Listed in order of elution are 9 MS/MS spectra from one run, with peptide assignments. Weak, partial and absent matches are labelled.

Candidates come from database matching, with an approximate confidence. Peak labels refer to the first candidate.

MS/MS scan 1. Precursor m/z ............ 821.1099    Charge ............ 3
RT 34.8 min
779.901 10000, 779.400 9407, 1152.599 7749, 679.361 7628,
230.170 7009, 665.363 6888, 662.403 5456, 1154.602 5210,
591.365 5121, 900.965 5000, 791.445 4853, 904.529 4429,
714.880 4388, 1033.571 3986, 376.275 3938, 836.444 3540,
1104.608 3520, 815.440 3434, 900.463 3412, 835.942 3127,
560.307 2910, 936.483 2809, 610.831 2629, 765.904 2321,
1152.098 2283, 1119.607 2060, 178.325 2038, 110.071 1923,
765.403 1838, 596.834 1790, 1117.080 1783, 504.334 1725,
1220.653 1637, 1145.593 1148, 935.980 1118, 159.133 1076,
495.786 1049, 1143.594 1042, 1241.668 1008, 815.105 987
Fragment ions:
376.275	y1 +K(+229.16)
504.334	y2 +Q
591.365	y3 +S
662.403	y4 +A
791.445	y5 +E
904.529	y6 +L
1033.571	y7 +E
1104.608	y8 +A
1241.668	y9 +H
495.786	b4^2
1119.607	b5 +E
560.307	b5^2
1220.653	b6 +T
610.831	b6^2
679.361	b7^2 +H
714.880	b8^2 +A
779.400	b9^2 +E
835.942	b10^2 +L
900.463	b11^2 +E
935.980	b12^2 +A
815.105	p-18^3
815.440	p-17^3
110.071	imm(H)
230.170	intact tag
779.901	b9^2+i
836.444	b10^2+i
900.965	b11^2+i
Proposed sequence: (+229.16)-Q(-17.03)K(+229.16)YEETHAELEASQK(+229.16)
Estimated probability: 0.70
Neutral mass: 2460.308 Da

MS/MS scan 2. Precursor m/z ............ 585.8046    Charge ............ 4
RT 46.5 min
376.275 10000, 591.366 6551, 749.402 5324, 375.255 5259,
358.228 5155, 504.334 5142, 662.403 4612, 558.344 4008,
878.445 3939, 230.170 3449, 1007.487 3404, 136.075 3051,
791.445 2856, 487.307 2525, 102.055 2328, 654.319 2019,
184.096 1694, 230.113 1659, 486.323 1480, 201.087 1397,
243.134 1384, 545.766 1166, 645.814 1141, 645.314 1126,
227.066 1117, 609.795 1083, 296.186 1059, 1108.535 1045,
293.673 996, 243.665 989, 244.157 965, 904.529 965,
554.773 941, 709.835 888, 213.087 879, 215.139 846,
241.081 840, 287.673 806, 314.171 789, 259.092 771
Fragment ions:
376.275	y1 +K(+229.16)
504.334	y2 +Q
591.366	y3 +S
296.186	y3^2
662.403	y4 +A
791.445	y5 +E
904.529	y6 +L
358.228	b1 +(+229.16)-Q
293.673	b2^2 +K(+100.02)
749.402	b3 +Y
878.445	b4 +E
1007.487	b5 +E
1108.535	b6 +T
554.773	b6^2
654.319	b8^2 +QA
486.323	y2-18
487.307	y2-17
244.157	y2-17^2
287.673	y3-17^2
545.766	b6-18^2
609.795	b7-18^2
645.314	b8-18^2
709.835	b9-18^2
558.344	a2
201.087	internal AE
215.139	internal EL-28
230.113	internal TQ
241.081	internal EE-18
243.134	internal EL
259.092	internal EE
314.171	internal AEL
102.055	imm(E)
136.075	imm(Y)
230.170	intact tag
645.814	b8-18^2+i
Proposed sequence: (+229.16)-QK(+100.02)YEETQAELEASQK(+229.16)
Estimated probability: 0.90
Calculated monoisotopic mass: 2339.1898 Da
Precursor mass error: -0.2 ppm
Share of listed intensity explained: 90%
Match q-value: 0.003
Neutral mass: 2339.189 Da
Order not shown by the fragments: Q7-A8

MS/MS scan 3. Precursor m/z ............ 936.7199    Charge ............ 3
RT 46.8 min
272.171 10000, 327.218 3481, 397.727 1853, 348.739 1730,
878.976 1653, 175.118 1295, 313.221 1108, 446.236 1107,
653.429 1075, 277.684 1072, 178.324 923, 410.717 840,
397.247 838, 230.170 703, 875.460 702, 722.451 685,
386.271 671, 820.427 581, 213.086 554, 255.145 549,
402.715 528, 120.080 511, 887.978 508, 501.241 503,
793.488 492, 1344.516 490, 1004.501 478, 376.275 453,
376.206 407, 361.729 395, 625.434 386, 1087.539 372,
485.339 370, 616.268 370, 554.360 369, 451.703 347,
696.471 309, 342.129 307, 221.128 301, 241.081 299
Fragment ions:
175.118	y1 +R
272.171	y2 +P
501.241	y4 +ND
616.268	y5 +D
1344.516	y11
386.271	b1 +(+229.16)-R
485.339	b2 +V
376.206	b4^2 +S(+79.97)V
255.145	y2-17
554.360	b3-98
277.684	b3-98^2
653.429	b4-98
327.218	b4-98^2
213.086	internal PD
342.129	internal PDE
120.080	imm(F)
230.170	intact tag
Proposed sequence: (+229.16)-RVS(+79.97)VC(+45.99)AETFNPDEEEEDNDPR at M+2
Estimated probability: 0.90
Calculated monoisotopic mass: 2805.1462 Da
Share of listed intensity explained: 57%
Neutral mass: 2807.138 Da (M+2 peak)
Order not shown by the fragments: S3-V4, C5-N10, P11-E16, N18-D19

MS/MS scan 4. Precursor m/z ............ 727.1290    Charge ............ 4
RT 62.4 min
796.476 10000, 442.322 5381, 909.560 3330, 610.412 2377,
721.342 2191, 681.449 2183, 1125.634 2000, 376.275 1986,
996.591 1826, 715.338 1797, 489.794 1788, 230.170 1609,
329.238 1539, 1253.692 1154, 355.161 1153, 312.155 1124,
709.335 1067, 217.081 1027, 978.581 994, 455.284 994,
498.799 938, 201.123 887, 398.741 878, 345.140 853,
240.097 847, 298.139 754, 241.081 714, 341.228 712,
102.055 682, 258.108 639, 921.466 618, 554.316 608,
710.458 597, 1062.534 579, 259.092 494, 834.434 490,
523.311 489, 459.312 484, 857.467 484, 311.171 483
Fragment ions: nothing assigned
Proposed sequence: unidentified
Neutral mass: 2904.487 Da

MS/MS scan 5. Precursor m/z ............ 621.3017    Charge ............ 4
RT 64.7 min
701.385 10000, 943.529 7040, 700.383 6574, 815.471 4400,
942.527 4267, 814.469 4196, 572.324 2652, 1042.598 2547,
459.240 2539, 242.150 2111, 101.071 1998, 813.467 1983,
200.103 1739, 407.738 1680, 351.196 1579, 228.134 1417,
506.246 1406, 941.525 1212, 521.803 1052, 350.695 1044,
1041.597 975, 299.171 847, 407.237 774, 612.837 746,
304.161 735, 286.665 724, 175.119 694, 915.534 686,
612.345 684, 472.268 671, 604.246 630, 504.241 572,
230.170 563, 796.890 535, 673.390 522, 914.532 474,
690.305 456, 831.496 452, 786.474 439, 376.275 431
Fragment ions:
175.119	y1 +R
304.161	y2 +E
504.241	y4 +AE
690.305	y6 +AD
459.240	b2 +(+229.16)-ND
572.324	b3 +L
700.383	b4 +Q
813.467	b5 +L
941.525	b6 +Q
101.071	imm(Q)
230.170	intact tag
Proposed sequence: (+229.16)-NDLQLQVQSEADSLADAEER and a sodium ion in place of a proton (+21.982 Da), position not fixed by the fragments
Estimated probability: 0.40
Neutral mass: 2481.178 Da

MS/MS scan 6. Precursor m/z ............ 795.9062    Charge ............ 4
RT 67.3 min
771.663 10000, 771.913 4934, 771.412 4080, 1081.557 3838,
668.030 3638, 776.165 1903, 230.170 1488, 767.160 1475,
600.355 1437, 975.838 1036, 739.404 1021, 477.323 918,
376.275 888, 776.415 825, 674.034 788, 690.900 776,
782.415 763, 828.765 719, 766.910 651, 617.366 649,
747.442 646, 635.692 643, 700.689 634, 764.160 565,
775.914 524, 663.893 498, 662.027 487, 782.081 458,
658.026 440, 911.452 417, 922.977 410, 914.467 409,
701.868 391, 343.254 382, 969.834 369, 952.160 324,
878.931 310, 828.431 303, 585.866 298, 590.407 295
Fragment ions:
376.275	y1 +K(+229.16)
477.323	y2 +T
590.407	y3 +L
739.404	y4 +C(+45.99)
911.452	y6 +GD
1081.557	y8 +GL
878.931	y13^2
343.254	b1 +(+229.16)-L
600.355	b4 +AAD
585.866	b8^2
700.689	b15^3
663.893	b10-98^2
771.412	p-98^4
230.170	intact tag
771.663	p-98^4+i
771.913	p-98^4+2i
Proposed sequence: (+229.16)-LAADVGK(+229.16)GSS(+79.97)QREFN(+0.98)GLGDC(+45.99)LTK(+229.16)
Estimated probability: 0.85
Calculated monoisotopic mass: 3179.5965 Da
Precursor mass error: -0.2 ppm
Share of listed intensity explained: 62%
Neutral mass: 3179.596 Da
Order not shown by the fragments: A2-D4, V5-G8, S9-S10, Q11-N15, G16-L17, G18-D19

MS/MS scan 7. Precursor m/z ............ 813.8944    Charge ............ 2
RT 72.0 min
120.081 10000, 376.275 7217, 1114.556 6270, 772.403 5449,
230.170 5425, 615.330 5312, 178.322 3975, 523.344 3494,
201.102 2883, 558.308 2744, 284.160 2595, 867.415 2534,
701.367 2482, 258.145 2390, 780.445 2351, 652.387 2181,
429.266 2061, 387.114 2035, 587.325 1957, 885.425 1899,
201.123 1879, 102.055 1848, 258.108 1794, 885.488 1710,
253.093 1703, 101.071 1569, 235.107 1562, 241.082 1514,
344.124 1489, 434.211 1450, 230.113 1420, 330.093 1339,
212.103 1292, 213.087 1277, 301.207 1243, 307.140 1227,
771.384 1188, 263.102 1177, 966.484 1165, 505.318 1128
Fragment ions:
587.325	b3 +(+229.16)-ELD
701.367	b4 +N
772.403	b5 +A
885.488	b6 +L
1114.556	b8 +ND
201.123	y2-98
102.055	imm(E)
230.170	intact tag
Proposed sequence: (+229.16)-ELDNALNDITS(+79.97)L
Estimated probability: 0.50
Other possibilities: (+229.16)-ELDNALNDIT(+79.97)SL 0.25
Neutral mass: 1625.774 Da

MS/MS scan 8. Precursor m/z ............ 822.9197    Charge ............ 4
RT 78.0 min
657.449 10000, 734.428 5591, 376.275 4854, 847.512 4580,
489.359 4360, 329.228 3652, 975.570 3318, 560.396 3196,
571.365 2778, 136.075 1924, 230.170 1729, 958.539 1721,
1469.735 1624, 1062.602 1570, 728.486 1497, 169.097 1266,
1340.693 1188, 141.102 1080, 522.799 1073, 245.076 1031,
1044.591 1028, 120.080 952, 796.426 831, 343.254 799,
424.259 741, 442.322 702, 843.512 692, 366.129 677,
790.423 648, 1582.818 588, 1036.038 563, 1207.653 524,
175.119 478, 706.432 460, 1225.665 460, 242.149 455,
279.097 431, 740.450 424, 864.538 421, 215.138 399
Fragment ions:
376.275	y1 +K(+229.16)
489.359	y2 +L
560.396	y3 +A
657.449	y4 +P
329.228	y4^2
728.486	y5 +A
843.512	y6 +D
958.539	y7 +N(+0.98)
343.254	b1 +(+229.16)-I
442.322	b2 +V
571.365	b3 +E
734.428	b4 +Y
847.512	b5 +L
975.570	b6 +Q
1062.602	b7 +S
1225.665	b8 +Y
1340.693	b9 +D
1469.735	b10 +E
1582.818	b11 +I
1044.591	b7-18
1207.653	b8-18
706.432	a4
141.102	internal AP-28
169.097	internal AP
215.138	internal IT
242.149	internal LQ
245.076	internal DE
279.097	internal YD
366.129	internal SYD
136.075	imm(Y)
230.170	intact tag
Proposed sequence: (+229.16)-IVEYLQSYDEITAM(+15.99)TGDGVN(+0.98)DAPALK(+229.16)
Estimated probability: 0.95
Calculated monoisotopic mass: 3287.6525 Da
Precursor mass error: -0.8 ppm
Share of listed intensity explained: 91%
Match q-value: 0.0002
Neutral mass: 3287.650 Da
Order not shown by the fragments: T12-V19

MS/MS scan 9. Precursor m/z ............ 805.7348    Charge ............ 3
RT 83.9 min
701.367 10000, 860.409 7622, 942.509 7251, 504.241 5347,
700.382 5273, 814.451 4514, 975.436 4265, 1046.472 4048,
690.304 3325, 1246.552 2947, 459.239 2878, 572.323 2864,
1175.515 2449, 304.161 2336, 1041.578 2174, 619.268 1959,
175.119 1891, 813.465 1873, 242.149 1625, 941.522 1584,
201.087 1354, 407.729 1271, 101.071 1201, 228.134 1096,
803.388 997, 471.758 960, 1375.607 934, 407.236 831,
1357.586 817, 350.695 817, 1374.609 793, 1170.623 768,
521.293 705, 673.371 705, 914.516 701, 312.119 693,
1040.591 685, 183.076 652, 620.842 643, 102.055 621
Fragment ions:
175.119	y1 +R
304.161	y2 +E
504.241	y4 +AE
619.268	y5 +D
690.304	y6 +A
803.388	y7 +L
860.409	y8 +G
975.436	y9 +D
1046.472	y10 +A
1175.515	y11 +E
1246.552	y12 +A
1374.609	y13 +Q
459.239	b2 +(+229.16)-ND
572.323	b3 +L
700.382	b4 +Q
813.465	b5 +L
942.509	b6 +Q(+0.98)
1041.578	b7 +V
1357.586	y13-17
914.516	a6
183.076	internal AE-18
201.087	internal AE
228.134	internal VQ
242.149	internal LQ
101.071	imm(Q)
102.055	imm(E)
1375.607	y13+i
Proposed sequence: (+229.16)-NDLQLQ(+0.98)VQAEADGLADAEER
Estimated probability: 0.70
Other possibilities: (+229.16)-NDLQ(+0.98)LQVQAEADGLADAEER 0.25
Neutral mass: 2414.183 Da

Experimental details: Organism of origin: Mus musculus. Conditions of this sample: strain: C57BL/6J; material: quadriceps muscle; extract: TiO2 phosphopeptide enrichment (acetyl-lysine flow-through); sex: female; mixed groups: young, aged, aged + Corylin, pooled reference. Digestion was done with trypsin. Measured on Orbitrap Fusion Lumos.